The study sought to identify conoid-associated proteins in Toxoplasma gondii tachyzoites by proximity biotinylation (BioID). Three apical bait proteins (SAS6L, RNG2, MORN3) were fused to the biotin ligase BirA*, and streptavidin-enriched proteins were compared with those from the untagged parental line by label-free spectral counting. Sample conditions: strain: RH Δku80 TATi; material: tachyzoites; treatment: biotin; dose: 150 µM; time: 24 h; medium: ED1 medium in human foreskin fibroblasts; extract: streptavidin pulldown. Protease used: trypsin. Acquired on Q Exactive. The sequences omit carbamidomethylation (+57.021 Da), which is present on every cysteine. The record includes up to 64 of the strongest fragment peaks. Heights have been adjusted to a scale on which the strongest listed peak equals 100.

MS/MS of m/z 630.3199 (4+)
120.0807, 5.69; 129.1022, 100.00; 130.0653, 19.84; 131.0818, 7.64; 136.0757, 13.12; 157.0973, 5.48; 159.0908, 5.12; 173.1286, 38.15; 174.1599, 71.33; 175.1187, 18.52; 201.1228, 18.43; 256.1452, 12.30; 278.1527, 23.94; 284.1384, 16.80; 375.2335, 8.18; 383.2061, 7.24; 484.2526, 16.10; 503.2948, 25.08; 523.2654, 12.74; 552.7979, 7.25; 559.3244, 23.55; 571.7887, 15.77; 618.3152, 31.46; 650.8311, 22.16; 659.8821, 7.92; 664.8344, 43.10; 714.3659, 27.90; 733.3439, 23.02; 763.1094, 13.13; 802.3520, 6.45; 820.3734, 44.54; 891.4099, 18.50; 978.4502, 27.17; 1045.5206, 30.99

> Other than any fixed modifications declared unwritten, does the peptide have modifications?
No, none.

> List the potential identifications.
{"TVFFHHIYPWVLSASDDQTVR": 0.99}

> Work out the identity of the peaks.
mz,ion
820.3734,y7
664.8344,b10²⁺
173.1286,a2
618.3152,y5
1045.5206,b8
714.3659,b11²⁺
978.4502,y9
503.2948,y4
733.3439,y6
175.1187,y1
891.4099,y8
201.1228,b2
284.1384,PW internal
571.7887,b9²⁺
136.0757,imm. Y
523.2654,b8²⁺
256.1452,PW-CO internal
375.2335,y3
383.2061,PWV internal
120.0807,imm. F
159.0908,imm. W

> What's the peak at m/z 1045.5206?
The annotation at m/z 1045.5206 is b8, which stands for the first 8 residues (TVFFHHIY), charge 1+.

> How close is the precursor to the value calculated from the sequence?
m/z (calc) = 630.3183; error = +2.5 ppm.

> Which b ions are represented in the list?
b2, b8, b9, b10 and b11.